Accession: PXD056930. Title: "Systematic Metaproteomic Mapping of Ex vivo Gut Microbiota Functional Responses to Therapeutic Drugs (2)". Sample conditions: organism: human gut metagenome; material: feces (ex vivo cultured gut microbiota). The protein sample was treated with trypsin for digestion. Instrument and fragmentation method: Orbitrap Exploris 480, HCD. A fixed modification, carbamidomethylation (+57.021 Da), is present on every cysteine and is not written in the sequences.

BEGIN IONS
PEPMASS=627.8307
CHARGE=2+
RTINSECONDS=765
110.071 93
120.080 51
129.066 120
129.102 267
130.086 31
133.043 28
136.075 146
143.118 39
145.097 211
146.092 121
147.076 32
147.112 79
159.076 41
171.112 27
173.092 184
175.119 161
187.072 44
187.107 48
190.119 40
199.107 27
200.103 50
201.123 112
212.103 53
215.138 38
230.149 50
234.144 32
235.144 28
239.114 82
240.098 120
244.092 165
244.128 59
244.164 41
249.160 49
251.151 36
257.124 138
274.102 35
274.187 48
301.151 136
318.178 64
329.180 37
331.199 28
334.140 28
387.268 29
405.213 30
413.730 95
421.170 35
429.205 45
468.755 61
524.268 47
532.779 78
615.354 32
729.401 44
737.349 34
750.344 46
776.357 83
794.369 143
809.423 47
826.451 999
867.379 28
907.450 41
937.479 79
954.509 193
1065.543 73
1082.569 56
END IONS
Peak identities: y1+ +R = 175.119, y2+ +V = 274.187, y3+ +I = 387.268, y5+ +NN = 615.354, y6+ +N = 729.401, y7+ +P = 826.451, y7++ = 413.730, y8+ +Q = 954.509, y9+ +Q = 1082.569, b2+ +TA = 173.092, b3+ +Q = 301.151, b4+ +Q = 429.205, y7-NH3+ = 809.423, y7-NH3++ = 405.213, y8-NH3+ = 937.479, y9-NH3+ = 1065.543, a2+ = 145.097, int(AQ) = 200.103, int(PN) = 212.103, int(QQ) = 257.124
Matches:
#1 TAQQPNNNIVR, probability 99%
Mods: none
Elemental formula: C51H87N19O18
Calculated monoisotopic mass: 1253.6476 Da
Precursor error: -0.6 ppm
Matched intensity: 49%
Bonds covered: 8 of 10
Specificity: one end was not made by the enzyme
Residues the ladder does not order: T1-A2